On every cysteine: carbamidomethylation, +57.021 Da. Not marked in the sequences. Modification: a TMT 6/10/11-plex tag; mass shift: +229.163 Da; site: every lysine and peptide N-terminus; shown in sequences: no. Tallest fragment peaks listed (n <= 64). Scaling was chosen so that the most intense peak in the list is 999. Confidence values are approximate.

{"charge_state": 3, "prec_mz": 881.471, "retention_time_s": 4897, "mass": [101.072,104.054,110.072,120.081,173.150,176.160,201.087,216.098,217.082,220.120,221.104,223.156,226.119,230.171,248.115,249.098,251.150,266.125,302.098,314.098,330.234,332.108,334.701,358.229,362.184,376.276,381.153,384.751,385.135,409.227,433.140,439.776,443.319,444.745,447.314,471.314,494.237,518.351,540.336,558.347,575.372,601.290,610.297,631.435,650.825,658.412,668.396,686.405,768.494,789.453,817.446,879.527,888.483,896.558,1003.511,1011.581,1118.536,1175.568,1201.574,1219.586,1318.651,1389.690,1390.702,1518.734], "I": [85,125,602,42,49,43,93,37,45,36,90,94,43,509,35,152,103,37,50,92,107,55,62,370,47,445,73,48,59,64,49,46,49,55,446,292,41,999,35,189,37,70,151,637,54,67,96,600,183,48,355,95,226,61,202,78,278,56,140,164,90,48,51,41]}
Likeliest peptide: QISQMADDTVAELDQHLAAK 0.99
Elemental formula: C107[13C]8H190N28[15N]2O38S; Explained intensity: 88%; Backbone bonds with an ion: 19 of 19; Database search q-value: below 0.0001; Source protein: Ribosome-recycling factor, mitochondrial (Mrrf, Q9D6S7); Measured neutral mass: 2641.391 Da; Order not shown by the fragments: none
Fragment ions:
m/z 376.276: y1
m/z 447.314: y2
m/z 518.351: y3
m/z 631.435: y4
m/z 768.494: y5
m/z 384.751: y5++
m/z 896.558: y6
m/z 1011.581: y7
m/z 358.229: b1
m/z 471.314: b2
m/z 558.347: b3
m/z 686.405: b4
m/z 817.446: b5
m/z 888.483: b6
m/z 1003.511: b7
m/z 1118.536: b8
m/z 1219.586: b9
m/z 1318.651: b10
m/z 1389.690: b11
m/z 1518.734: b12
m/z 879.527: y6-NH3
m/z 540.336: b3-H2O
m/z 668.396: b4-H2O
m/z 1201.574: b9-H2O
m/z 330.234: a1
m/z 443.319: a2
m/z 658.412: a4
m/z 789.453: a5
m/z 201.087: int AE
m/z 216.098: int SQ
m/z 217.082: int DT
m/z 223.156: int HL-CO
m/z 251.150: int HL
m/z 266.125: int QH
m/z 302.098: int ADD
m/z 314.098: int DDT-H2O
m/z 332.108: int DDT
m/z 381.153: int DQH
m/z 433.140: int MADD
m/z 494.237: int LDQH
m/z 101.072: imm(Q)
m/z 104.054: imm(M)
m/z 110.072: imm(H)
m/z 230.171: tag ion
m/z 1390.702: b11 M+1

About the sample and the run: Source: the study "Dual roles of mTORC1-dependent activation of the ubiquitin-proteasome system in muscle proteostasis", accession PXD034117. The sample was taken from Mus musculus. Conditions of this sample: material: skeletal muscle. Proteins were proteolysed with trypsin. The instrument in this experiment was Q Exactive HF.